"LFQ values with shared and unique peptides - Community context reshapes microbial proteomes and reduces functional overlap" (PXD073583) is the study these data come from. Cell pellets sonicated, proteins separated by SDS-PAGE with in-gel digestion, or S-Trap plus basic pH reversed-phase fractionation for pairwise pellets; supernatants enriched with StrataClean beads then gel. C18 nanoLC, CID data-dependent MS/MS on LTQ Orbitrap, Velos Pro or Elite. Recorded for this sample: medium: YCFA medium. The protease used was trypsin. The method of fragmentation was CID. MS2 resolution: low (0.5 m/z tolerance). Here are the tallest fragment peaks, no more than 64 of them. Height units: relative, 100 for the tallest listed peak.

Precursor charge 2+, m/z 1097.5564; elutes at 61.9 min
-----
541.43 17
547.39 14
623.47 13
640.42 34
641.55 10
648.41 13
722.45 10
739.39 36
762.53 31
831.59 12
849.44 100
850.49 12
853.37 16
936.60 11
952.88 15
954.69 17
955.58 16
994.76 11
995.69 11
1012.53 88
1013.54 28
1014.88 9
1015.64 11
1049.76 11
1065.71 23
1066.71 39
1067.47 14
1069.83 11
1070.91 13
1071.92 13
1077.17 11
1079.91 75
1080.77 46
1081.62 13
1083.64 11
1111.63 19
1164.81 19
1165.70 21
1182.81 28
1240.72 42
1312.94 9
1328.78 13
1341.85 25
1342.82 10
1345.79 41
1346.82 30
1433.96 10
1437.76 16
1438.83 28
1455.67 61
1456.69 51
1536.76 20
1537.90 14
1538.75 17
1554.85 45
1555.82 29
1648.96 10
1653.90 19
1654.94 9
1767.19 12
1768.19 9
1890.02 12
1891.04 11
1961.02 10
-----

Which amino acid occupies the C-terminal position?
Lysine (K).

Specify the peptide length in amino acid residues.
21 residues.

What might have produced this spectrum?
DVNVLVVNTEVYSNTGGQASK
Certainty: high

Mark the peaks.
[(541.43, "b5+"), (547.39, "y6+"), (623.47, "b6-NH3+"), (640.42, "b6+"), (641.55, "b6+ 13C"), (648.41, "y7+"), (722.45, "b7-NH3+"), (739.39, "b7+"), (762.53, "y8+"), (849.44, "y9+"), (850.49, "y9+ 13C"), (853.37, "b8+"), (936.60, "b9-H2O+"), (954.69, "b9+"), (1012.53, "y10+"), (1013.54, "y10+ 13C"), (1065.71, "b10-H2O+"), (1066.71, "b10-NH3+"), (1083.64, "b10+"), (1111.63, "y11+"), (1164.81, "b11-H2O+"), (1165.70, "b11-NH3+"), (1182.81, "b11+"), (1240.72, "y12+"), (1328.78, "b12-NH3+"), (1341.85, "y13+"), (1342.82, "y13+ 13C"), (1345.79, "b12+"), (1346.82, "b12+ 13C"), (1437.76, "y14-H2O+"), (1455.67, "y14+"), (1456.69, "y14+ 13C"), (1536.76, "y15-H2O+"), (1537.90, "y15-H2O+ 13C"), (1554.85, "y15+"), (1555.82, "y15+ 13C"), (1653.90, "y16+"), (1654.94, "y16+ 13C"), (1767.19, "y17+"), (1768.19, "y17+ 13C"), (1890.02, "b18+"), (1891.04, "b18+ 13C"), (1961.02, "b19+")]

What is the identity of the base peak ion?
m/z 849.44 is y9+: the last 9 residues (SNTGGQASK), charge 1+.

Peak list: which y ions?
y6, y7, y8, y9, y10, y11, y12, y13, y14, y15, y16 and y17.